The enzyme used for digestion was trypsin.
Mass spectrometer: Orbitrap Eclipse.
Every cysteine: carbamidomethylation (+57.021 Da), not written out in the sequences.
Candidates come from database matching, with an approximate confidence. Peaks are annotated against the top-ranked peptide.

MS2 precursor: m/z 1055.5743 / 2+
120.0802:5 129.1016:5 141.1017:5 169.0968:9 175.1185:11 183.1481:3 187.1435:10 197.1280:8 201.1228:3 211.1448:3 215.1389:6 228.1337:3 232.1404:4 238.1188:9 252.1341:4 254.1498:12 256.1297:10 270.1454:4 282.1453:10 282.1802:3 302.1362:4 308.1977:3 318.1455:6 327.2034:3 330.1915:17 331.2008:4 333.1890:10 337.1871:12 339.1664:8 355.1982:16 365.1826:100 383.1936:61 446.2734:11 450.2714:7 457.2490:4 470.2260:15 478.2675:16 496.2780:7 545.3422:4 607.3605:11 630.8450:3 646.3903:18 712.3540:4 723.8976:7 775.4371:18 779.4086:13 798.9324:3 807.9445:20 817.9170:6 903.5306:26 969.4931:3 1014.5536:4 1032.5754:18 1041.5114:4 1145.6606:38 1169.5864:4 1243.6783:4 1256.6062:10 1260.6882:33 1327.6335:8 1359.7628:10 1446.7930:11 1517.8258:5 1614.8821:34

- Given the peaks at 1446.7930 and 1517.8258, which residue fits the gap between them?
  The residue matching the gap of 71.0328 is alanine (A), residue mass 71.0371.

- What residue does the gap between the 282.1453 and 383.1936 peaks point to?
  The separation is 101.0483, consistent with threonine (T) at residue mass 101.0477.

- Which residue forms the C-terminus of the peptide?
  That is arginine (R).

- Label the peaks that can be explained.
  141.1017 internal-PA-CO, 169.0968 internal-PA, 175.1185 y1, 187.1435 internal-LT-CO, 197.1280 internal-LT-H2O, 201.1228 internal-TV, 211.1448 internal-LP, 215.1389 internal-LT, 232.1404 y2, 238.1188 internal-PAS-H2O, 254.1498 a3, 256.1297 internal-PAS, 282.1453 b3, 282.1802 internal-LPA, 302.1362 internal-SVD, 333.1890 y3, 355.1982 a4, 365.1826 b4-H2O, 383.1936 b4, 446.2734 y4, 470.2260 internal-PASVD, 478.2675 b5-H2O, 496.2780 b5, 545.3422 y5, 630.8450 y11^2, 646.3903 y6, 723.8976 y13^2, 775.4371 y7, 798.9324 y15-H2O^2, 807.9445 y15^2, 903.5306 y8, 1014.5536 y9-H2O, 1032.5754 y9, 1145.6606 y10, 1243.6783 y11-NH3, 1260.6882 y11, 1359.7628 y12, 1446.7930 y13, 1517.8258 y14, 1614.8821 y15

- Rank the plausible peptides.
  (-17.03)-QGLTLPASVDLEKETVITGR, 99%

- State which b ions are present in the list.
  b3, b4 and b5.